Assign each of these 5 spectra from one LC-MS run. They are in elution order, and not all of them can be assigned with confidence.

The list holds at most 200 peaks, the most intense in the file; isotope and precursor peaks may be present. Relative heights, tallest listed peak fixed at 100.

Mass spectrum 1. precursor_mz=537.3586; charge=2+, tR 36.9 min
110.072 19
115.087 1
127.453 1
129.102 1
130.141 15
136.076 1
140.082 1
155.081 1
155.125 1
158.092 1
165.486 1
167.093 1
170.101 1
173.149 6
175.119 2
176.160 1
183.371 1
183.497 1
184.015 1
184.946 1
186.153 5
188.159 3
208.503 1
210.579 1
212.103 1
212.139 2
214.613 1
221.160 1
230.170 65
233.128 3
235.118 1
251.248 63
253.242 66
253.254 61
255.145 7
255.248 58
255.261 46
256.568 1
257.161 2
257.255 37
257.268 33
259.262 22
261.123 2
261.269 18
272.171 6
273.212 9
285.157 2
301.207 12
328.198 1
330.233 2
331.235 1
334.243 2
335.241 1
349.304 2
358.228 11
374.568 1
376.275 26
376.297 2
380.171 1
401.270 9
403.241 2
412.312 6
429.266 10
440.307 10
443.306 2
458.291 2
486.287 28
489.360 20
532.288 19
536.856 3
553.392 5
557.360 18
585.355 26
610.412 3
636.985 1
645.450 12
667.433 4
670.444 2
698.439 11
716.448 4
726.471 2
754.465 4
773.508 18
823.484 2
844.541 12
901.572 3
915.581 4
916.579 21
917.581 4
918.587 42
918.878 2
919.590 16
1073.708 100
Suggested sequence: (+229.16)-AGAGVLK(+229.16) (99%)
Precursor error: +1.5 ppm
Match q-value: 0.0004
Order not shown by the fragments: none
Peak annotations:
* 1073.708 = parent
* 230.170 = cleaved tag
* 486.287 = b4
* 376.275 = y1
* 585.355 = b5
* 489.360 = y2
* 773.508 = y6
* 557.360 = a5
* 130.141 = tag reporter
* 301.207 = b1
* 645.450 = y4
* 698.439 = b6
* 358.228 = b2
* 429.266 = b3
* 401.270 = a3
* 273.212 = a1
* 670.444 = a6
* 458.291 = a4
* 330.233 = a2

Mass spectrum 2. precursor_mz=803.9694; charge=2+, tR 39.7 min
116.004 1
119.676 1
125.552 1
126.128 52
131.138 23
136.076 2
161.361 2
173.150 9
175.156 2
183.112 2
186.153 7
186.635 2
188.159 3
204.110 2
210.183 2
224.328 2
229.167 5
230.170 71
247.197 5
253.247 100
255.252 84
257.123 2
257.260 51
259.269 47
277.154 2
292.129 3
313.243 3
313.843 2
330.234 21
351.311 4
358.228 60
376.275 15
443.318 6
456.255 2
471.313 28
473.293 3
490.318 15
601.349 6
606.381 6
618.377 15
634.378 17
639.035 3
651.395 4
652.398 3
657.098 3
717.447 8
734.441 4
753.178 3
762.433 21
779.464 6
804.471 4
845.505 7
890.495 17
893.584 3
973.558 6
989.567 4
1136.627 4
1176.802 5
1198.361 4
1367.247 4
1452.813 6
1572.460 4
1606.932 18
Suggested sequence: (+229.16)-QLYQQVQNK(+229.16) (99%)
Precursor error: -0.1 ppm
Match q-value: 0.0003
Order not shown by the fragments: none
Peak annotations:
* 230.170 = cleaved tag
* 358.228 = b1
* 126.128 = tag reporter
* 471.313 = b2
* 131.138 = tag reporter
* 762.433 = b4
* 330.234 = a1
* 1606.932 = parent
* 634.378 = b3
* 890.495 = b5
* 618.377 = y3
* 376.275 = y1
* 490.318 = y2
* 717.447 = y4
* 845.505 = y5
* 606.381 = a3
* 443.318 = a2
* 973.558 = y6
* 601.349 = y3-17
* 1136.627 = y7
* 989.567 = b6
* 734.441 = a4
* 473.293 = y2-17
* 136.076 = Y immonium

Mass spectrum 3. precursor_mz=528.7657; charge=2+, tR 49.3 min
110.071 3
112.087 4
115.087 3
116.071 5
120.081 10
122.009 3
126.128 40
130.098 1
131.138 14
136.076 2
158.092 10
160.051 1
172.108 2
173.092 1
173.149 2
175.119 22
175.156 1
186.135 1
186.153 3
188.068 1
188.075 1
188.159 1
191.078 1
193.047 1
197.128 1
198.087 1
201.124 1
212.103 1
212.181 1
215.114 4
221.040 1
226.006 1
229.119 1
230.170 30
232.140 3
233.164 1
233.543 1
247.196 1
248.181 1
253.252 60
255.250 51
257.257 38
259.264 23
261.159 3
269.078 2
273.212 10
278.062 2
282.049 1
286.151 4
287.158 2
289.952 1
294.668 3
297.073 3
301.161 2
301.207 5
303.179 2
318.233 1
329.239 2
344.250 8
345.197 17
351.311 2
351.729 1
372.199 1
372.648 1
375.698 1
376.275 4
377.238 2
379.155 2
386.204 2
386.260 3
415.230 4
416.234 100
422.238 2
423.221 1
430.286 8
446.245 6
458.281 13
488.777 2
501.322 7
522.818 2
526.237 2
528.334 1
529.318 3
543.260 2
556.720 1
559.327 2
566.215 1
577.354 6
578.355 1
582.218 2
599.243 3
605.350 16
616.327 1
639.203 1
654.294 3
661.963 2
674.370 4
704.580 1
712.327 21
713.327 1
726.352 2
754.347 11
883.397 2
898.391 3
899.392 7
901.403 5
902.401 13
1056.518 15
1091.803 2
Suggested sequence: [+229.1629]-DIFC[+45.9877]AGR (90%)
Peak annotations:
* 126.128 = tag reporter
* 230.170 = cleaved tag
* 175.119 = y1
* 712.327 = y6
* 345.197 = b1
* 605.350 = b3
* 1056.518 = parent
* 131.138 = tag reporter
* 458.281 = b2
* 754.347 = b4
* 158.092 = y1-17
* 120.081 = F immonium
* 430.286 = a2
* 577.354 = a3
* 286.151 = y3-17
* 112.087 = R-17 immonium
* 215.114 = y2-17
* 599.243 = y5
* 232.140 = y2
* 726.352 = a4
* 303.179 = y3
* 278.062 = internal C[+45.9877]AG
* 582.218 = y5-17
* 713.327 = y6 iso1
* 578.355 = a3 iso1

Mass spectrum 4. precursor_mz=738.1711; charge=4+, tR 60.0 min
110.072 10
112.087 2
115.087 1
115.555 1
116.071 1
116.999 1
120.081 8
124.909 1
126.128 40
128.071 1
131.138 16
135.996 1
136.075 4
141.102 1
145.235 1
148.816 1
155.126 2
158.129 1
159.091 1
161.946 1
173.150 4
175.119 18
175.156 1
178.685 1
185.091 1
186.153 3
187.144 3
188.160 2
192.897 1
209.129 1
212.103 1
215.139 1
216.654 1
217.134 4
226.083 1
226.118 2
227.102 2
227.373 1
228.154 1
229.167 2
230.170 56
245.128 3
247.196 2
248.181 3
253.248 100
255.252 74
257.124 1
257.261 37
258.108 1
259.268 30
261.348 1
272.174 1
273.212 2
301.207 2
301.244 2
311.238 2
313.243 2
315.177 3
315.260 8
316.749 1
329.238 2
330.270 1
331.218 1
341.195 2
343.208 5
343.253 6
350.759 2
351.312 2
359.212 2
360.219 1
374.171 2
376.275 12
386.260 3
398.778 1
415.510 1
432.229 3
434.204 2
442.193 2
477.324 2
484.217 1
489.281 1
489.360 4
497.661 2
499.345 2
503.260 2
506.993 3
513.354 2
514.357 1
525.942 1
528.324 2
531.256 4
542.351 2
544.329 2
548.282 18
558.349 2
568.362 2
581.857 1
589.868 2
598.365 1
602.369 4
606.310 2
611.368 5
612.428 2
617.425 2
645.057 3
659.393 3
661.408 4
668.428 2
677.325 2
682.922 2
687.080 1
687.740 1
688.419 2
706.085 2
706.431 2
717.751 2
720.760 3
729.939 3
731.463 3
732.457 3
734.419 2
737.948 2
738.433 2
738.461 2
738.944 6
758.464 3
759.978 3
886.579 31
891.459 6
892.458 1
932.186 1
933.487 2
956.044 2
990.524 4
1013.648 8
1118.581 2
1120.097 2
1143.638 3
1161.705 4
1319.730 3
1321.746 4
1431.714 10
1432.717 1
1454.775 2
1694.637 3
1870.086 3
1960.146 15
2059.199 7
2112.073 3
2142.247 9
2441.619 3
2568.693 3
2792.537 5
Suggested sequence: (+229.16)-LK(+229.16)ADQFK(+229.16)PSEQVTLEPFER (99%)
Precursor error: -0.9 ppm
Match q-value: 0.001
Order not shown by the fragments: A3-D4, Q5-F6, P8-E10, F17-E18
Peak annotations:
* 230.170 = cleaved tag
* 126.128 = tag reporter
* 886.579 = b4
* 175.119 = y1
* 548.282 = y4
* 131.138 = tag reporter
* 1960.146 = b11
* 1431.714 = y12
* 2142.247 = b13-18
* 315.260 = a1
* 120.081 = F immonium
* 2059.199 = b12
* 343.253 = b1
* 891.459 = y7
* 611.368 = b10^3
* 531.256 = y4-17
* 990.524 = y8
* 1161.705 = b6
* 758.464 = b14^3
* 759.978 = b7^2
* 720.760 = b13^3
* 506.993 = b7^3
* 226.118 = y3^2
* 542.351 = internal K(+229.16)PS
* 112.087 = R-17 immonium
* 1118.581 = y9
* 677.325 = y5
* 374.171 = internal EPF
* 350.759 = b2^2
* 544.329 = internal K(+229.16)AD
* 442.193 = internal PSEQ
* 434.204 = y3-17
* 1432.717 = y12 iso1
* 687.080 = b12^3
* 892.458 = y7 iso1

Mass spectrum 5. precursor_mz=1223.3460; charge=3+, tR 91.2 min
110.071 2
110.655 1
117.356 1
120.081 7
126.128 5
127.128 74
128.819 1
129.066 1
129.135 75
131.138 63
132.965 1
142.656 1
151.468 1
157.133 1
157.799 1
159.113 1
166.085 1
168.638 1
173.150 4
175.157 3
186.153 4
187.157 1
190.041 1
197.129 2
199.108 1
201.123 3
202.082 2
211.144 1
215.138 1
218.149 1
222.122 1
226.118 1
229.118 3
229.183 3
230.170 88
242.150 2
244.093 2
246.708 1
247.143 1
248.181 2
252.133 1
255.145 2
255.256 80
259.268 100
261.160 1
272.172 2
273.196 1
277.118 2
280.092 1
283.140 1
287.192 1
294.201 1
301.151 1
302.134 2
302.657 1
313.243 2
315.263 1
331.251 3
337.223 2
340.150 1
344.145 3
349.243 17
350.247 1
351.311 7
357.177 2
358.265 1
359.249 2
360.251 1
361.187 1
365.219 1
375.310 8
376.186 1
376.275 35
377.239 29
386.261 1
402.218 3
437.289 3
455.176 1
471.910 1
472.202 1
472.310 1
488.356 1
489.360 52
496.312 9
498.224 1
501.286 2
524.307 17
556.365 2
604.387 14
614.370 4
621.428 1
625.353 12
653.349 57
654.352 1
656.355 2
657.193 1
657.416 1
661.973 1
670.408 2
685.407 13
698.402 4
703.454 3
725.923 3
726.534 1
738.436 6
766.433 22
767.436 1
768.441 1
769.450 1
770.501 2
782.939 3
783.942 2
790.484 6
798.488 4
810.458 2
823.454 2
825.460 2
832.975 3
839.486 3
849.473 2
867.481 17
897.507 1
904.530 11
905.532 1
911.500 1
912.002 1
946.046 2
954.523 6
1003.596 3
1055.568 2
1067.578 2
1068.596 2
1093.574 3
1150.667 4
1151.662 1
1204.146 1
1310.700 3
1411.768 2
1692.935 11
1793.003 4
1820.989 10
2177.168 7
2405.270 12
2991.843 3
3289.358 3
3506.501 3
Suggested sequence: (+229.16)-FFELTPEK(+229.16)NQQLQDLDLFVNSVDLK(+229.16) (50%); or (+229.16)-FFEITPEK(+229.16)NQQLQDLDIFVNSVDIK(+229.16) (50%)
Peak annotations (top candidate):
* 230.170 = cleaved tag
* 129.135 = tag reporter
* 127.128 = tag reporter
* 131.138 = tag reporter
* 653.349 = b3
* 489.360 = y2
* 376.275 = y1
* 377.239 = b1
* 766.433 = b4
* 524.307 = b2
* 867.481 = b5
* 349.243 = a1
* 604.387 = y3
* 685.407 = internal TPEK(+229.16)
* 625.353 = a3
* 2405.270 = b16
* 904.530 = y6
* 1692.935 = b10
* 1820.989 = b11
* 496.312 = a2
* 2177.168 = b14
* 120.081 = F immonium
* 738.436 = a4
* 954.523 = internal PEK(+229.16)NQQ
* 790.484 = y5
* 126.128 = tag reporter
* 1150.667 = y8
* 1793.003 = a11
* 698.402 = internal PEK(+229.16)N
* 1093.574 = b7
* 703.454 = y4
* 344.145 = internal DLD
* 201.123 = internal DL-28
* 839.486 = a5
* 782.939 = b9^2
* 725.923 = b8^2
* 1003.596 = y7
* 229.118 = internal DL
* 242.150 = internal QL
* 277.118 = internal FE
* 244.093 = internal QD
* 357.177 = internal LQD
* 202.082 = internal NS
* 849.473 = b5-18
* 197.129 = internal LT-18
* 359.249 = y1-17
* 302.134 = internal SVD
* 472.202 = internal QDLD
* 472.310 = internal K(+229.16)N
* 654.352 = b3 iso1
* 376.186 = internal DLF
* 283.140 = internal VNS-18
* 261.160 = internal LF
* 361.187 = internal FVN
* 215.138 = internal LT
* 199.108 = internal TP
* 247.143 = internal FV
* 358.265 = y1-18
* 301.151 = internal VNS
* 360.251 = y1-17 iso1
* 767.436 = b4 iso1
* 905.532 = y6 iso1
* 350.247 = a1 iso1
* 1151.662 = y8 iso1
* 768.441 = b4 iso2

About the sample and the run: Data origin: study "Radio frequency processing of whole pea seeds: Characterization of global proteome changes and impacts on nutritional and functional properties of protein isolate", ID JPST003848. The sample is from Lathyrus oleraceus subsp. oleraceus. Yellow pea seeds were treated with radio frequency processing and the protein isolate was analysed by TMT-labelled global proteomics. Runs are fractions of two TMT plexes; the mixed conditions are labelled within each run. Experimental condition: material: seed protein isolate. Enzyme used for proteolysis: trypsin. Instrument for these spectra: Q Exactive.